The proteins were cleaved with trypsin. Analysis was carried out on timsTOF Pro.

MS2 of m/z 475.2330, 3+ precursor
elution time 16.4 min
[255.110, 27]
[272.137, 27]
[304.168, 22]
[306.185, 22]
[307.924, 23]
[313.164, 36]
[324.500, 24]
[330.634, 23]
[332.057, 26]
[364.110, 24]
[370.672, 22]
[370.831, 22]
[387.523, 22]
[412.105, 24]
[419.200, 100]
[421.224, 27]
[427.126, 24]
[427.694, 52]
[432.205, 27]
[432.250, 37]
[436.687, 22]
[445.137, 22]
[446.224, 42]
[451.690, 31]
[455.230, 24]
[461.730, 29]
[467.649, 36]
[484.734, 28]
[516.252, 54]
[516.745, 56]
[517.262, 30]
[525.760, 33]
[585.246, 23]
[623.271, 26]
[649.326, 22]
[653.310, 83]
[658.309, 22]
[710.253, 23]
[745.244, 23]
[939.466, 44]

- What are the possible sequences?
  DRFPHSNLTHSL (confident, 98%)

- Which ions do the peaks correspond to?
  b3	419.200
b4	516.252
b5	653.310
b6++	370.672
b7++	427.694

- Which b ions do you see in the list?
  b3, b4, b5, b6 and b7.

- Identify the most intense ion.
  It is b3 at m/z 419.200: the first 3 residues (DRF), charge 1+.

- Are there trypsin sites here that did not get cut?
  1 found, after R2.

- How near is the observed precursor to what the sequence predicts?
  Calculation gives m/z 475.2407, hence an error of -16.3 ppm.